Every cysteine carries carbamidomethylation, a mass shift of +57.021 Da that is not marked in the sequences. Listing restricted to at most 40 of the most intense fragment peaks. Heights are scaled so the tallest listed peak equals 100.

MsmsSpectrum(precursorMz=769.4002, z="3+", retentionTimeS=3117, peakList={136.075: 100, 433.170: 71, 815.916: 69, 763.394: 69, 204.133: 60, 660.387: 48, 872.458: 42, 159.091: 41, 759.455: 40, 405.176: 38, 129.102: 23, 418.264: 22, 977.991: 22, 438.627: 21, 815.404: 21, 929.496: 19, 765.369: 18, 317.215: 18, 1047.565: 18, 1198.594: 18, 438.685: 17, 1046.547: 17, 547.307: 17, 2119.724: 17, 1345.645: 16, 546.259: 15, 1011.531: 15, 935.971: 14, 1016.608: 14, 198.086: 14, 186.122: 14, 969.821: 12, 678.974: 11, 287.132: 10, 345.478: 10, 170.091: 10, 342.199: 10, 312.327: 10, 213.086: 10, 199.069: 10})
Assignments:
204.133	y2 +GK
317.215	y3 +I
418.264	y4 +T
547.307	y5 +E
660.387	y6 +L
759.455	y7 +V
815.916	y14 2+
872.458	y15 2+ +I
287.132	b3 +QSA
1046.547	b9
129.102	y1-H2O
186.122	y2-H2O
198.086	b2-H2O
199.069	b2-NH3
433.170	b4-NH3
546.259	b5-NH3
765.369	b13-H2O 2+
935.971	b16-H2O 2+
763.394	precursor-H2O 3+
342.199	internal VLE
136.075	imm. Y
159.091	imm. W
Likeliest peptide: QSAYLIVDRDEAWVLETIGK
Estimated probability: 0.99
Mods: none; Error: -7.2 ppm; Matched intensity: 71%; Cleavages seen: 10 of 19; Source protein: Secernin-1 (SCRN1, Q12765); Protein positions: 154-173; Species: Homo sapiens; Neutral mass: 2305.179 Da

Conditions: The material is from Homo sapiens. The peptide ions were fragmented by HCD.